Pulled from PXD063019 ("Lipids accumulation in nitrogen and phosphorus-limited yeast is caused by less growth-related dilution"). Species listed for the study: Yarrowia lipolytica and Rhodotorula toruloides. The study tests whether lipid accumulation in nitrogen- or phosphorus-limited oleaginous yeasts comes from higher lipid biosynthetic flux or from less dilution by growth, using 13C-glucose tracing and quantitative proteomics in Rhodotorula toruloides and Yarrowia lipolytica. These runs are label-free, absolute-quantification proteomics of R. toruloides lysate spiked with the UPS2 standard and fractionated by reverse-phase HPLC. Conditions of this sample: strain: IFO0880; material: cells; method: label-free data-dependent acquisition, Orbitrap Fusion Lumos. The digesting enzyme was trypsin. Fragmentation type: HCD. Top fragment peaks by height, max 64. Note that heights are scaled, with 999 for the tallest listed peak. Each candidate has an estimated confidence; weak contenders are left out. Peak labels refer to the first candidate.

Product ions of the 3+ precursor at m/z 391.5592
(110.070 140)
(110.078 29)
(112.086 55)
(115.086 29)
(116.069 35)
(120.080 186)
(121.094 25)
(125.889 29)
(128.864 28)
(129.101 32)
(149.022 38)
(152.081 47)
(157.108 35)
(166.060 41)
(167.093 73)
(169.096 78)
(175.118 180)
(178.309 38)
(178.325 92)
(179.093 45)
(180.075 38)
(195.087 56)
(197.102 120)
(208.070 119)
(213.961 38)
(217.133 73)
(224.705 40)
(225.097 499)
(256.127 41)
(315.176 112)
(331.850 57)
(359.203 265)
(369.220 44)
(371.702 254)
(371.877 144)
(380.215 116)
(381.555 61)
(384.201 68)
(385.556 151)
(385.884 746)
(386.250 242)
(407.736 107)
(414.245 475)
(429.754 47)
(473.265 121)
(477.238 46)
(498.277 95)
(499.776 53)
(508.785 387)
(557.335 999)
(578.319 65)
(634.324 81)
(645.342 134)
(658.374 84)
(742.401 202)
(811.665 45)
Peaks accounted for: {"175.118": "y1", "359.203": "y3", "380.215": "y6++", "429.754": "y7++", "473.265": "y8++", "508.785": "y9++", "315.176": "b3", "414.245": "b4", "658.374": "b6", "407.736": "b7++", "499.776": "b9++", "157.108": "y1-H2O", "498.277": "y4-NH3", "645.342": "y5-NH3", "742.401": "y6-NH3", "371.702": "y6-NH3++", "386.250": "a4", "385.556": "precursor-H2O+++", "385.884": "precursor-NH3+++", "112.086": "imm R-NH3", "120.080": "imm F"}
Ranking:
#1 RASVPFRPSR (0.99)
Mods: none
Elemental formula: C51H85N19O13
Precursor mass error: -1.4 ppm
Explained intensity: 54%
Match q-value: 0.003
Protein: BY PROTMAP: gi|472586157|gb|EMS23685.1| minor histocompatibility antigen H13 [Rhodosporidium toruloides NP11] gi|647397757|emb|CDR40993.1| RHTO0S05e10550g1_1 [Rhodosporidium toruloides] (FGENESH: predicted gene_12.299, A0A0K3CMU1)
Protein's organism: Rhodotorula toruloides
Stretches of unproven order: P5-F6, P8-S9